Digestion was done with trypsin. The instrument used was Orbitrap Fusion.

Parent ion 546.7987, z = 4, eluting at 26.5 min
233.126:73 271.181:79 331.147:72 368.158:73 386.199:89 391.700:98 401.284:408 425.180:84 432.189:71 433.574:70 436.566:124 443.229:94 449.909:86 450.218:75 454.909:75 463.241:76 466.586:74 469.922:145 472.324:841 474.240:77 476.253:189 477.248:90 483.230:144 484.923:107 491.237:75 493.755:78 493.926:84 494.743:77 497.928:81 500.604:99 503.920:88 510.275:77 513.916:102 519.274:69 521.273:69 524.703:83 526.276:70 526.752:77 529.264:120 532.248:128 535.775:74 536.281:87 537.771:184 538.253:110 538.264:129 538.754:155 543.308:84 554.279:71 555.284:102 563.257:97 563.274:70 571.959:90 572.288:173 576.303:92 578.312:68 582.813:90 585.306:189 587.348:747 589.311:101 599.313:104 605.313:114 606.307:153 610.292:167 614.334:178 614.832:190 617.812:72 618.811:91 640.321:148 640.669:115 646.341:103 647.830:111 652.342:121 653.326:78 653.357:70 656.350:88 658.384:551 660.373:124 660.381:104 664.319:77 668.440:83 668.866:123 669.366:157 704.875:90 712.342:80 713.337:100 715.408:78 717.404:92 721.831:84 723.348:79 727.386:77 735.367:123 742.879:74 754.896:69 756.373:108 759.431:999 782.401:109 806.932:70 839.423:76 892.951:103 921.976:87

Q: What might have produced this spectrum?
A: TKLDNYLHKNPTTADALLR
Assignment confidence: almost certain

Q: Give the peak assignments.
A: 759.431 y7, 472.324 y4, 587.348 y5, 658.384 y6, 401.284 y3, 614.832 b10 2+ isotope, 614.334 b10 2+, 669.366 y12 2+ isotope, 668.866 y12 2+, 735.367 b6, 652.342 y17 3+, 605.313 b10-H2O 2+, 555.284 b5-NH3, 576.303 y15 3+, 704.875 b12-NH3 2+, 536.281 y10 2+, 271.181 y2-NH3, 554.279 b5-H2O, 806.932 y14 2+, 754.896 b13-H2O 2+

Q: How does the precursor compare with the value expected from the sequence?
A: Calc. m/z 546.7997, error -1.9 ppm.

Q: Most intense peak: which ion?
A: m/z 759.431, ion y7, the last 7 residues (TADALLR), charge 1+.

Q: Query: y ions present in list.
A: y3, y4, y5, y6, y7, y10, y12, y14, y15 and y17.